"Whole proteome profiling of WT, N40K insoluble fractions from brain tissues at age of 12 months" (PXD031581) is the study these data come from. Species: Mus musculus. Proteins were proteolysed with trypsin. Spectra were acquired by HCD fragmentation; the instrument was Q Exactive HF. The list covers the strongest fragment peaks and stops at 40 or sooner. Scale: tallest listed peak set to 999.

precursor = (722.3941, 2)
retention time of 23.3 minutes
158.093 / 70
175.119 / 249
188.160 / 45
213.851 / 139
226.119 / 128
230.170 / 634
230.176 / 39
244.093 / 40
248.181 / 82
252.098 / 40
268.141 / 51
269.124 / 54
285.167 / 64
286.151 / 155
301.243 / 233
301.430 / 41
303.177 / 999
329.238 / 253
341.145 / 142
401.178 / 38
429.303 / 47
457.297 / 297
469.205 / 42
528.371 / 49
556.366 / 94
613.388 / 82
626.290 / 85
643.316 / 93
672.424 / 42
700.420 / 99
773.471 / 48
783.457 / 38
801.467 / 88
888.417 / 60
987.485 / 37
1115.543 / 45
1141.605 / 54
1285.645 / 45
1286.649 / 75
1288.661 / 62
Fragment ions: y1-NH3 at 158.093 | y1 at 175.119 | internal PQ at 226.119 | whole tag at 230.170 | internal QD at 244.093 | y2-H2O at 285.167 | y2-NH3 at 286.151 | a1 at 301.243 | y2 at 303.177 | b1 at 329.238 | internal PQD at 341.145 | y3-NH3 at 401.178 | a2 at 429.303 | b2 at 457.297 | internal PQDQ at 469.205 | a3 at 528.371 | b3 at 556.366 | b4 at 613.388 | y5-NH3 at 626.290 | y5 at 643.316 | a5 at 672.424 | b5 at 700.420 | a6 at 773.471 | b6-H2O at 783.457 | b6 at 801.467 | y8 at 888.417 | y9 at 987.485 | y10 at 1115.543 | b9 at 1141.605
Sequences that fit:
1. [TMT6plex]-VQVGSTPQDQR - 99%
Modified residues: a TMT 6/10/11-plex tag on the N-terminus
Chemical formula: C57[13C]4H103N18[15N]O21
Theoretical neutral mass: 1442.7680 Da
Mass error: +3.9 ppm
Intensity explained: 86%
Cleavages seen: 8 of 10
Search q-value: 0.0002
From protein: Sphingomyelin phosphodiesterase 3 (Smpd3, Q9JJY3)
Residues: 440-450
Stretches of unproven order: P7-D9